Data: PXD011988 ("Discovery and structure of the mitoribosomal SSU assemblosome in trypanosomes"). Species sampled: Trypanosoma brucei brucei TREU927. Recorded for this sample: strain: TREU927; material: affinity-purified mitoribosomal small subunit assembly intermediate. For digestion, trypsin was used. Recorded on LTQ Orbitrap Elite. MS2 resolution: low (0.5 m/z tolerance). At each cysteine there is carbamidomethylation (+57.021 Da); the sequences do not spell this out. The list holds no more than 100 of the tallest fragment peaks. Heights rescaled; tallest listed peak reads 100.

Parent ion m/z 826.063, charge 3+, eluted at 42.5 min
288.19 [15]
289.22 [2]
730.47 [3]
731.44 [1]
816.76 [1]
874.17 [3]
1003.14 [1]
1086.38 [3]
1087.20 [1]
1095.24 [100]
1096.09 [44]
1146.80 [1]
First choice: ALSETIDDISREEEEREADIR 60%; or another sequence or form 40%
Peak labels:
- y2, 288.19
- y14 2+, 874.17
- b19 2+, 1095.24